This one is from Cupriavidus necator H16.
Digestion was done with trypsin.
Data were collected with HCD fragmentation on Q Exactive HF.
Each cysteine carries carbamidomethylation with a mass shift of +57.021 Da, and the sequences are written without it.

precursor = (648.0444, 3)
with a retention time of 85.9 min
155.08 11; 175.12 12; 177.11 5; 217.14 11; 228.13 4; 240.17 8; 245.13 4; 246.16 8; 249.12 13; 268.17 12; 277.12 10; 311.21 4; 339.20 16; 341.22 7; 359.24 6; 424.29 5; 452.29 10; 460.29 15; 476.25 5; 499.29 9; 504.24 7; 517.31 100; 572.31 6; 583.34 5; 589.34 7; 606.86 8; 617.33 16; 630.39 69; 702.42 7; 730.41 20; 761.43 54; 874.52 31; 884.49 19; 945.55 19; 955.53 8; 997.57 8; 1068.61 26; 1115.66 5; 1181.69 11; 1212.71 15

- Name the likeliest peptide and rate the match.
  FEGGLILPGLALMLGTLAR
Probability: 99%

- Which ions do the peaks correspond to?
  - 517.31: y5
- 630.39: y6
- 761.43: y7
- 874.52: y8
- 1068.61: b11
- 730.41: b7
- 945.55: y9
- 884.49: b9
- 617.33: b6
- 339.20: internal PGLA
- 1212.71: y12
- 460.29: y4
- 249.12: a2
- 175.12: y1
- 268.17: internal LPG
- 1181.69: b12
- 155.08: internal PG
- 217.14: internal LM-CO
- 452.29: internal PGLAL
- 277.12: b2
- 499.29: y5-H2O
- 246.16: y2
- 997.57: b10
- 606.86: y12++
- 504.24: b5
- 589.34: a6
- 341.22: internal GGLI
- 702.42: a7
- 359.24: y3
- 476.25: a5
- 1115.66: y11
- 245.13: internal LM
- 228.13: internal GGL

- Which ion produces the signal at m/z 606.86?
  The peak at m/z 606.86 is assigned to y12++, which represents the last 12 residues (PGLALMLGTLAR), charge 2+.

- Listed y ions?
  y1, y2, y3, y4, y5, y6, y7, y8, y9, y11 and y12.